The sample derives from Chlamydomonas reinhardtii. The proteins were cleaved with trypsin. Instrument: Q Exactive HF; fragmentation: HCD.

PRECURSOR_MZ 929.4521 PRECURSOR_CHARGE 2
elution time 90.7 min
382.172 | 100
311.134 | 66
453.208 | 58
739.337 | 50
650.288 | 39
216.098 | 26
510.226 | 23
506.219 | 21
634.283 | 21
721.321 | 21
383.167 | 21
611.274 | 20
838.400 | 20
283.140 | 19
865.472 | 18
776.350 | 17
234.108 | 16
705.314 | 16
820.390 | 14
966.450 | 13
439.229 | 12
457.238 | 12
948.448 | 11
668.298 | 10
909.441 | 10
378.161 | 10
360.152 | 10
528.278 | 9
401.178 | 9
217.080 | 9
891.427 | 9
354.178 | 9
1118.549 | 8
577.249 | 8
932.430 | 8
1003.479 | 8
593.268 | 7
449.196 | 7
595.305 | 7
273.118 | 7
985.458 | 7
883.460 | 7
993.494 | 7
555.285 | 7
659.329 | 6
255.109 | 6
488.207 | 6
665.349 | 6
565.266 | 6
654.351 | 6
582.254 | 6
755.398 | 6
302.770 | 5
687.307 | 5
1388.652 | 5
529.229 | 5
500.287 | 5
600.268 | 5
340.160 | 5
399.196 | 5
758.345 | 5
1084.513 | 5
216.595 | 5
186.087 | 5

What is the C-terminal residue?
Serine [S].

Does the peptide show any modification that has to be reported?
None.

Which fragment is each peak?
234.11 -> y2 +QS, 378.16 -> y4 +GS, 449.20 -> y5 +A, 506.22 -> y6 +G, 577.25 -> y7 +A, 634.28 -> y8 +G, 705.31 -> y9 +A, 776.35 -> y10 +A, 932.43 -> y12 +GV, 1003.48 -> y13 +A, 1388.65 -> y18, 399.20 -> b5, 216.10 -> y2-H2O, 217.08 -> y2-NH3, 360.15 -> y4-H2O, 488.21 -> y6-H2O, 687.31 -> y9-H2O, 758.35 -> y10-H2O, 985.46 -> y13-H2O, 311.13 -> b4-NH3, 382.17 -> b5-NH3, 453.21 -> b6-NH3, 510.23 -> b7-NH3, 611.27 -> b8-NH3, 668.30 -> b9-NH3, 739.34 -> b10-NH3, 838.40 -> b11-NH3, 909.44 -> b12-NH3, 966.45 -> b13-NH3, 186.09 -> internal GAG, 255.11 -> internal GSQ-H2O, 273.12 -> internal GSQ

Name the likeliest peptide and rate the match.
QAGAAAGTGAVAGVAAGAGAGSQS, 0.99

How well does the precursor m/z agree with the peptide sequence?
That is an error of -4.3 ppm, since the calculated m/z is 929.4561.

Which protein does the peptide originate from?
Uncharacterized protein (CHLRE_01g032750v5, A8HQP3), residues 161 to 184.

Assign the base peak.
The signal at m/z 382.172 is annotated b5-NH3: the first 5 residues (QAGAA), charge 1+ after loss of ammonia.